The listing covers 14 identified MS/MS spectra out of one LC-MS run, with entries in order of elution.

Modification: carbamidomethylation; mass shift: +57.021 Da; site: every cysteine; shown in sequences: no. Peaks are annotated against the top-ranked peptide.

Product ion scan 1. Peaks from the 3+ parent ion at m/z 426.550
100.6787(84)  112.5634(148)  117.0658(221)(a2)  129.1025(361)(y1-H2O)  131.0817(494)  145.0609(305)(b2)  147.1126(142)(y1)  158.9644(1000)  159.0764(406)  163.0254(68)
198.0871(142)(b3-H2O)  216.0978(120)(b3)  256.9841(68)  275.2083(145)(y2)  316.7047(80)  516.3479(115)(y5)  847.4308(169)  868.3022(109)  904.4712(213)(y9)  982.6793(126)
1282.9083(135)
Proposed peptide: GSASAGSDEAGIKK
How sure: probable
Alternative assignments: -
Calculated mass: 1276.6259 Da
Intensity explained: 38%
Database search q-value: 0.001
Protein: Glycine reductase complex protein GrdC (grdC, S6A7X5)
Neutral mass: 1276.628 Da

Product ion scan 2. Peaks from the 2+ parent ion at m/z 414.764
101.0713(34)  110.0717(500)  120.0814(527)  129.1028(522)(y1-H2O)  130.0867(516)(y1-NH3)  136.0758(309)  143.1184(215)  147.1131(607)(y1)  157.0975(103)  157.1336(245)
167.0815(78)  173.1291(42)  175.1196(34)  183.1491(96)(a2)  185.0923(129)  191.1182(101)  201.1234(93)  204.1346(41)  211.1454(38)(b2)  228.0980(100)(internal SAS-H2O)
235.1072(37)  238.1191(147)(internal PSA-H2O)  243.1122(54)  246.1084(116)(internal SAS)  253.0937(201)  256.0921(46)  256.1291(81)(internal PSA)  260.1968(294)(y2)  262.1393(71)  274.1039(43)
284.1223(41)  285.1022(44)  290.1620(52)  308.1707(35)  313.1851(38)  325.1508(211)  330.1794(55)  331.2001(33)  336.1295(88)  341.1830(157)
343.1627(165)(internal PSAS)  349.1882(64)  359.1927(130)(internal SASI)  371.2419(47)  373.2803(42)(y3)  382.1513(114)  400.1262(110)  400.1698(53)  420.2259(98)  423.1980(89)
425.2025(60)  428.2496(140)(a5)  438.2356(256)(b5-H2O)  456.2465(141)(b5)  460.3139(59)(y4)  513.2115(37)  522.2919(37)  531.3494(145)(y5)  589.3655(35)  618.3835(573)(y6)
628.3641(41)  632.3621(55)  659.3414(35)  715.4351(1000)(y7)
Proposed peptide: LPSASIIK
How sure: confident
Alternative assignments: -
Calculated mass: 827.5117 Da
Intensity explained: 53%
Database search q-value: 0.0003
Protein: ABC transporter permease (TPE_1413, S5ZZW2)
Neutral mass: 827.513 Da

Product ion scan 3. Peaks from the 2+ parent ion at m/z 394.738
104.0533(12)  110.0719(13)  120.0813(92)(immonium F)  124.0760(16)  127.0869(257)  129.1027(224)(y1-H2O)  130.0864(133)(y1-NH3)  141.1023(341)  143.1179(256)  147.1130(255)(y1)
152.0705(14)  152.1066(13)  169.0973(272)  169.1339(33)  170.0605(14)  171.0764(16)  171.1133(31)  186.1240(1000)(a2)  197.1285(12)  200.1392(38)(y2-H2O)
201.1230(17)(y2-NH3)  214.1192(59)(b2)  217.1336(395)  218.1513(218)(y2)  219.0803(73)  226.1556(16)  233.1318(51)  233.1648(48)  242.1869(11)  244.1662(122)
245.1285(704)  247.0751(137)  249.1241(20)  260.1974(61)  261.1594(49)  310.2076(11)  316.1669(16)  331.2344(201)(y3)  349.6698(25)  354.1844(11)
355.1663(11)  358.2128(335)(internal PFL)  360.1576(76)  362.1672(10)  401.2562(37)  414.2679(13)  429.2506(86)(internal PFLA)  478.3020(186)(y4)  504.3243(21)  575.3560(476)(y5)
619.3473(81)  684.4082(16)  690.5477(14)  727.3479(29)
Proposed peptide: NVPFLAK
How sure: confident
Alternative assignments: -
Calculated mass: 787.4592 Da
Intensity explained: 50%
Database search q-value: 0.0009
Protein: ABC transporter periplasmic substrate-binding protein (TPE_0248, S6A7V5)
Neutral mass: 787.461 Da

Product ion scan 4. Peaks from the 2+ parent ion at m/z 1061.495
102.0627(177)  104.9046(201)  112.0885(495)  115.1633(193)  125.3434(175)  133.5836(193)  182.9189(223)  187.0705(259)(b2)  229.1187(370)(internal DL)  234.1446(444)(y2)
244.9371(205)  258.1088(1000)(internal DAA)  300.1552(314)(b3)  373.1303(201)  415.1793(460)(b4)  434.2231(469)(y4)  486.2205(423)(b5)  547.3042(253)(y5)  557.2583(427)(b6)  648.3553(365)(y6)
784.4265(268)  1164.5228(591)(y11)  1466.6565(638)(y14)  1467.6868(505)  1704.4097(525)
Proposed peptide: ADLDAAVSSQGESNETLAESK
How sure: confident
Alternative assignments: -
Calculated mass: 2120.9710 Da
Intensity explained: 64%
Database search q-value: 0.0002
Protein: Protein translocase subunit SecD (secD, S5ZWP1)
Neutral mass: 2120.975 Da

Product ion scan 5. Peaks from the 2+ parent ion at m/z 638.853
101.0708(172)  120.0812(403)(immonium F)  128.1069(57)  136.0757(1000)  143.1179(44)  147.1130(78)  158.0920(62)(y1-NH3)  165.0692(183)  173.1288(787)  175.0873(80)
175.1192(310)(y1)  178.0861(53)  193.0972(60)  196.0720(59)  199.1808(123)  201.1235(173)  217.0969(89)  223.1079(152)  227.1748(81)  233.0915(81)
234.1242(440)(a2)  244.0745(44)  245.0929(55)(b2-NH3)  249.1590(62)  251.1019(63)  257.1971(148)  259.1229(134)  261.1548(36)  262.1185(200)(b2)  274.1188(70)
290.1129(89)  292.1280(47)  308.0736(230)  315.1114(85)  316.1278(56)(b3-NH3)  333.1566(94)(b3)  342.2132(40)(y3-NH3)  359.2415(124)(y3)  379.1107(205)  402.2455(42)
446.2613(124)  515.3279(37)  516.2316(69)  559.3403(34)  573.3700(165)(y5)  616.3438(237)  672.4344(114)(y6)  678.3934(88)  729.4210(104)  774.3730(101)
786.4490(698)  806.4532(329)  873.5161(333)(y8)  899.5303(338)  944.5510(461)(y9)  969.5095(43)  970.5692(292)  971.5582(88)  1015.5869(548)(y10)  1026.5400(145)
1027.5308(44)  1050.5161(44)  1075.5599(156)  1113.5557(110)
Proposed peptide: NFAASNVTILAR
How sure: confident
Alternative assignments: -
Calculated mass: 1275.6935 Da
Intensity explained: 31%
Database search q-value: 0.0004
Protein: Acetyltransferase (TPE_0296, S5ZJR4)
Neutral mass: 1275.691 Da
Likely co-fragmented peptide: YSGYGAYILNR [z=2] - 251.1019 b2; 402.2455 y3; 515.3279 y4; 678.3934 y5; 806.4532 y7; 969.5095 y8; 1026.5400 y9

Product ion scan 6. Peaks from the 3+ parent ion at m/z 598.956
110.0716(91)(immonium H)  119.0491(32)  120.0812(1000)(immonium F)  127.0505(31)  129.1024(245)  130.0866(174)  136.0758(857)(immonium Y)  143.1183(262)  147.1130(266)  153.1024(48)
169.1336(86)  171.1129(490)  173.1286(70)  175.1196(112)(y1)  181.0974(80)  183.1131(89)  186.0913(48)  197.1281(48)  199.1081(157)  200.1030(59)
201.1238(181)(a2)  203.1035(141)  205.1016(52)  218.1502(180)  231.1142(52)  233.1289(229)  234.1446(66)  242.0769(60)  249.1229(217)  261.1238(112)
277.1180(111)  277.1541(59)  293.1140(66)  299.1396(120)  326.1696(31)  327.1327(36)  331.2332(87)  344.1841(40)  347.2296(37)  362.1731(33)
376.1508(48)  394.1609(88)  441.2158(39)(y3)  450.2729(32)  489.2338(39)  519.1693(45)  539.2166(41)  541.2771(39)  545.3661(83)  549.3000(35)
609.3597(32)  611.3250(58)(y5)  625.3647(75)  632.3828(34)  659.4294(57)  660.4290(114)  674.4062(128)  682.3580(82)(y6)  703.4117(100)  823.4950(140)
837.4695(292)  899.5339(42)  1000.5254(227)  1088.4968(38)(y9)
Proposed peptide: EVFTVMNEYAGIEHR
How sure: probable
Alternative assignments: -
Calculated mass: 1793.8407 Da
Intensity explained: 30%
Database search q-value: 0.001
Protein: UDP-N-acetylmuramoylalanine--D-glutamate ligase (murD, S5ZZA0)
Neutral mass: 1793.846 Da
Likely co-fragmented peptide: TPYYETLLAK [z=2] - 147.1130 y1; 199.1081 b2; 218.1502 y2; 331.2332 y3; 674.4062 y6; 837.4695 y7; 1000.5254 y8

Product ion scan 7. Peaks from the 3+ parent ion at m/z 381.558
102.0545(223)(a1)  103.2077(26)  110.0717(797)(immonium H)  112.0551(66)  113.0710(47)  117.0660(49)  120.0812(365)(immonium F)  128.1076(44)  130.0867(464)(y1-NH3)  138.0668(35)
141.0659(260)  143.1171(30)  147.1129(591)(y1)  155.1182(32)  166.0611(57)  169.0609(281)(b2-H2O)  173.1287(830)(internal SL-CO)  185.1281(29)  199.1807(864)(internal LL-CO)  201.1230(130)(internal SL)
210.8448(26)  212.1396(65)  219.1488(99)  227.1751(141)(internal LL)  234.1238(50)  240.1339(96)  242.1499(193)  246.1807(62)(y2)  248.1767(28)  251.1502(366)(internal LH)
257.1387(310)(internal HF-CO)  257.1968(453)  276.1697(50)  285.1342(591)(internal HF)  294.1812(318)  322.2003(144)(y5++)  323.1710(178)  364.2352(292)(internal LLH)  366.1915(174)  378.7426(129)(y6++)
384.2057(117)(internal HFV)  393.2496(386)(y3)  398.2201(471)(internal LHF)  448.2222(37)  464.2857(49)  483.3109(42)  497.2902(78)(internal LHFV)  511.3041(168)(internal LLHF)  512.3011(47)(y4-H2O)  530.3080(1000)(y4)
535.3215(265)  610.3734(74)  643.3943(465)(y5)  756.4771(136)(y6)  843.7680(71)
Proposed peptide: EGSLLLHFVK
How sure: confident
Alternative assignments: -
Calculated mass: 1141.6495 Da
Intensity explained: 76%
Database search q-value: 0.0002
Protein: DUF306 domain-containing protein (TPE_1464, S6A8J9)
Neutral mass: 1141.652 Da

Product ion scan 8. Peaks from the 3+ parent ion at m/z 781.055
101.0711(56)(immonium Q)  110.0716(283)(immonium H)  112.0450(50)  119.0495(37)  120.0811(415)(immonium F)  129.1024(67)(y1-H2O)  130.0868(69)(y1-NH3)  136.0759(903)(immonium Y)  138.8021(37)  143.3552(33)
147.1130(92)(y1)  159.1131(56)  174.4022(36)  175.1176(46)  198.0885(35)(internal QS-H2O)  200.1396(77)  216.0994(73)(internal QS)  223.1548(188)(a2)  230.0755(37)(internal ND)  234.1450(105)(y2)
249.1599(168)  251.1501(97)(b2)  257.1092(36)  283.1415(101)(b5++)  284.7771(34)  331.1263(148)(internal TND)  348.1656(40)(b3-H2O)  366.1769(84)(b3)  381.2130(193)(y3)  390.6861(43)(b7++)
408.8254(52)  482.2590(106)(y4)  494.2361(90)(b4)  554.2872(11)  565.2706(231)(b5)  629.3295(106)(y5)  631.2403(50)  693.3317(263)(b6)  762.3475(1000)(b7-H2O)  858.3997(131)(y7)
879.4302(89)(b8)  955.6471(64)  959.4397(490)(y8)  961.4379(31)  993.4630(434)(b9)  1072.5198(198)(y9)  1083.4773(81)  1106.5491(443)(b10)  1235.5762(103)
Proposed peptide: HIDQAQSVNLYITNDFTFSK
How sure: confident
Alternative assignments: -
Calculated mass: 2340.1386 Da
Intensity explained: 87%
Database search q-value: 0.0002
Protein: Ribonucleoside-diphosphate reductase (nrdA, S6A803)
Neutral mass: 2340.143 Da

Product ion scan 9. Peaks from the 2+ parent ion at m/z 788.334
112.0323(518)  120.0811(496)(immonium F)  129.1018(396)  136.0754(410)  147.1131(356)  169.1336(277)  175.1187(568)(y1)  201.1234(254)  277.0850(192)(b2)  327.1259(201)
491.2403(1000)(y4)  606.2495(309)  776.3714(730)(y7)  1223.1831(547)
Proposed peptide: M[Oxidation]EDNFFGLDANMR
How sure: probable
Alternative assignments: -
Calculated mass: 1574.6494 Da
Intensity explained: 48%
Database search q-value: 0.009
Protein: DUF306 domain-containing protein (TPE_1464, S6A8J9)
Neutral mass: 1574.653 Da

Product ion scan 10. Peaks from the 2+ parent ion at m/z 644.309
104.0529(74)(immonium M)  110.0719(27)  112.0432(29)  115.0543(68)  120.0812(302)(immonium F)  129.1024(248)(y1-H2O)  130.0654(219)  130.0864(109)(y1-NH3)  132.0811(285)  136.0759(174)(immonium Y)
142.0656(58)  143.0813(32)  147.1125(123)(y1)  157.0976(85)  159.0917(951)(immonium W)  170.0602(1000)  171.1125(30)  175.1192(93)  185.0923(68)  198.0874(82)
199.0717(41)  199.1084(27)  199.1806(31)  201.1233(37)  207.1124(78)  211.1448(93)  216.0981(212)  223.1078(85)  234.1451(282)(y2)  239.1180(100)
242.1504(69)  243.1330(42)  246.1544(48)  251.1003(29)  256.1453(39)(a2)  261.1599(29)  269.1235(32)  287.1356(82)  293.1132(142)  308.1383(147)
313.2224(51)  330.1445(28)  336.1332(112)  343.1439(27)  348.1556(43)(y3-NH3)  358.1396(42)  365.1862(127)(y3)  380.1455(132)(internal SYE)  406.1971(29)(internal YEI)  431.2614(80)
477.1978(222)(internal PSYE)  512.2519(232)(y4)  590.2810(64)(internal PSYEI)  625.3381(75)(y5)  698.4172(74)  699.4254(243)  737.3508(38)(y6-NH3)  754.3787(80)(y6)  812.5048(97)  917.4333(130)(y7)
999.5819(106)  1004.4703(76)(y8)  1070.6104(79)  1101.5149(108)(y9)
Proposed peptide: WPSYEIFMSK
How sure: confident
Alternative assignments: -
Calculated mass: 1286.6005 Da
Intensity explained: 46%
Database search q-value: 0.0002
Protein: Periplasmic binding protein (TPE_2610, S5ZQZ7)
Neutral mass: 1286.603 Da

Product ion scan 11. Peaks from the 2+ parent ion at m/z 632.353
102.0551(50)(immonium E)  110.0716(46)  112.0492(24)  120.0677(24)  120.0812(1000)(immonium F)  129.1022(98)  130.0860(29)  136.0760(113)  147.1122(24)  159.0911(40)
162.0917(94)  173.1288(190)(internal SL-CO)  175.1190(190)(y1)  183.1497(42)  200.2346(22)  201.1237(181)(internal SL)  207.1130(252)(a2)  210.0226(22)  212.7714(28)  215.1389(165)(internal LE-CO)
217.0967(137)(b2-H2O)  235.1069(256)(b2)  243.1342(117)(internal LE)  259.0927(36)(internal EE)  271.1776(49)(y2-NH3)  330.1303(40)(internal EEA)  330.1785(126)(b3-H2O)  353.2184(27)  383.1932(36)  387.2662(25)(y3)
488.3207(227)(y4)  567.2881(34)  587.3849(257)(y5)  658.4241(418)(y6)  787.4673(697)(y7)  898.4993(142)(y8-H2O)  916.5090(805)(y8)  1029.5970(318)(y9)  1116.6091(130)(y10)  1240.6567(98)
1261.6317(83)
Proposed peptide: FSLEEAVTVLR
How sure: confident
Alternative assignments: -
Calculated mass: 1262.6871 Da
Intensity explained: 87%
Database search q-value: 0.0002
Neutral mass: 1262.691 Da

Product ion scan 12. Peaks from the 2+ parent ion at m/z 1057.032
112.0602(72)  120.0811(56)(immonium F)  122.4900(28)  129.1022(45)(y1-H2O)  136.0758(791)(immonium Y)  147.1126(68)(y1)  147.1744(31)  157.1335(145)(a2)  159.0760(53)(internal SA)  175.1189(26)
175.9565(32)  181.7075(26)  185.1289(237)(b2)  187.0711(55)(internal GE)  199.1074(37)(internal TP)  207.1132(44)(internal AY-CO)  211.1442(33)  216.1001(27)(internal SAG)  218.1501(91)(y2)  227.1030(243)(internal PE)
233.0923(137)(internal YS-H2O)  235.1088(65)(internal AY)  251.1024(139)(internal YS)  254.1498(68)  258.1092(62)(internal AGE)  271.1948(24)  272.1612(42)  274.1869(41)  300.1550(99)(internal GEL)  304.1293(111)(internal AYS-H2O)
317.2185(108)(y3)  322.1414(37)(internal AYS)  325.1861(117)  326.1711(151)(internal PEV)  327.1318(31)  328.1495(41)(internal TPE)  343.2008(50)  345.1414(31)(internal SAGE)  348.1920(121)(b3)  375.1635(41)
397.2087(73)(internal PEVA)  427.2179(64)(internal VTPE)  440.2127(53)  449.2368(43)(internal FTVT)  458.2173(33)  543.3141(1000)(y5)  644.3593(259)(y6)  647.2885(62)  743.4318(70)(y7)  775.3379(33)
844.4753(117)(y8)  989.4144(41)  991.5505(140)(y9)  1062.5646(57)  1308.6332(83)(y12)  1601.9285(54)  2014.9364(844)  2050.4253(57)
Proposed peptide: LAYSAGELDMAFTVTPEVAK
How sure: confident
Alternative assignments: -
Calculated mass: 2112.0449 Da
Intensity explained: 72%
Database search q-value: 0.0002
Protein: Oligopeptide-binding protein oppA (TPE_2006, S5ZVY6)
Neutral mass: 2112.049 Da

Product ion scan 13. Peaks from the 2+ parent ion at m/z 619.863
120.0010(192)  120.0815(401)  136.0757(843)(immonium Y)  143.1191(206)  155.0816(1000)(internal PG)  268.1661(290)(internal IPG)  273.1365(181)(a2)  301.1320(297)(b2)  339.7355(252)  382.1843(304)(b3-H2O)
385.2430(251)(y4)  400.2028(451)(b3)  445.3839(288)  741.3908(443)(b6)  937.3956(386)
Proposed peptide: HYVILDIPGLV
How sure: probable
Alternative assignments: -
Calculated mass: 1237.7071 Da
Intensity explained: 70%
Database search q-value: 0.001
Protein: Uncharacterized protein (TPE_2287, S6A4T6)
Neutral mass: 1237.711 Da

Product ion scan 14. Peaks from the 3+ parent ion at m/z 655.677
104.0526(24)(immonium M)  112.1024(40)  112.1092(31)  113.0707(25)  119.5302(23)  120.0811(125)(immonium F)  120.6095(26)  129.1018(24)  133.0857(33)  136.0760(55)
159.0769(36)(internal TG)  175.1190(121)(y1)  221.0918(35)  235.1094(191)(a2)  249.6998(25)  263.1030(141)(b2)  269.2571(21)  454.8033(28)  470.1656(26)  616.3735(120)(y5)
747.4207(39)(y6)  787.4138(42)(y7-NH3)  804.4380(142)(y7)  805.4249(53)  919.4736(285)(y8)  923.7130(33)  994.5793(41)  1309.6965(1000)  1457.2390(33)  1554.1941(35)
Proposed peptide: DFIQTGISAIDGMNTLIR
How sure: probable
Alternative assignments: -
Calculated mass: 1964.0037 Da
Intensity explained: 44%
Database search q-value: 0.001
Protein: V-type ATP synthase beta chain (atpB, S5ZK73)
Neutral mass: 1964.009 Da

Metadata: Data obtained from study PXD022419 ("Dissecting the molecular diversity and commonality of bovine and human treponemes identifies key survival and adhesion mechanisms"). The sample: organism: Treponema pedis; material: cell pellet. Peptides were generated by digestion with trypsin. Instrument = Q Exactive.